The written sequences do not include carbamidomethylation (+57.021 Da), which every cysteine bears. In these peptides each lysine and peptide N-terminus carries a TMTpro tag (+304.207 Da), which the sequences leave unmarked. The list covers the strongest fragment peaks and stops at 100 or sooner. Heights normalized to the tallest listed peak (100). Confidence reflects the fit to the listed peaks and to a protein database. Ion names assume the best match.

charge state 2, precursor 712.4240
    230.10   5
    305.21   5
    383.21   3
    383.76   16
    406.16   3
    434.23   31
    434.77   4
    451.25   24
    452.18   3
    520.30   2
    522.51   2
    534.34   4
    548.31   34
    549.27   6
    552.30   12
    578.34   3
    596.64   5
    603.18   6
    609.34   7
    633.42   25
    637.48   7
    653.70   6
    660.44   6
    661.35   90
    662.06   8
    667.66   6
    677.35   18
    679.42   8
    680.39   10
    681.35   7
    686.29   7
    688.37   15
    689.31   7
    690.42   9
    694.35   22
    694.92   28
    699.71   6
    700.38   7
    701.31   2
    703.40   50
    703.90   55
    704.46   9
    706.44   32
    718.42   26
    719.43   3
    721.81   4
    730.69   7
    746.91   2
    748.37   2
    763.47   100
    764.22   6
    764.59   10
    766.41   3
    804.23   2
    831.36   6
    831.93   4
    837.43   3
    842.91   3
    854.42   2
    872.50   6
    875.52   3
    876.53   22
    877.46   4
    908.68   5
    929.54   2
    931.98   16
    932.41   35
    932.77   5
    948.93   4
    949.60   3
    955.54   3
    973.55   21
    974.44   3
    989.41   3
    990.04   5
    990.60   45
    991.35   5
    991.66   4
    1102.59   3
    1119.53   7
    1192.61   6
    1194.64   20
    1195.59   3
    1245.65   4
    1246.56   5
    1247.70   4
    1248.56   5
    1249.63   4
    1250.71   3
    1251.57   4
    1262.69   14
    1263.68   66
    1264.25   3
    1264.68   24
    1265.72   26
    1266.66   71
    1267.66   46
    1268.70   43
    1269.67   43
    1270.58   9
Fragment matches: y1 +K at 451.25, y2 +T at 552.30, y3 +G at 609.34, y4 +P at 706.44, y5 +G at 763.47, y6 +I at 876.53, y7 +N at 990.60, b1 +E at 434.23, b2 +N at 548.31, b3 +I at 661.35, b4 +G at 718.42, b6 +PG at 872.50, b7 +T at 973.55, y2-18 at 534.34, y4-18 at 688.37, b4-18 at 700.38, b6-18 at 854.42, b7-18 at 955.54, a2 at 520.30, a3 at 633.42, a4 at 690.42, precursor-18^2+ at 703.90, y1 M+1 at 452.18, b2 M+1 at 549.27, y4-18 M+1 at 689.31, b4 M+1 at 719.43, y6 M+1 at 877.46, b7 M+1 at 974.44
Putative peptide: ENIGPGTK - very high, 99%
Mods: only the fixed ones; Monoisotopic mass: 1422.8328 Da; From protein: Ferrous iron transport periplasmic protein EfeO, contains peptidase-M75 domain and (Frequently) cupredoxin-like domain (KY5_2273, A0A291Q6D4); Taxon: Streptomyces formicae

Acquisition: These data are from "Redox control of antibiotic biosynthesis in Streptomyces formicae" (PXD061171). The sample was obtained from Streptomyces formicae. Sample details: material: whole-cell biomass; medium: SFM agar; time: 5 days growth. Proteolysis: trypsin. Instrument: Orbitrap Eclipse (fragmentation by CID). Fragment masses are of low resolution, good to about 0.5 m/z.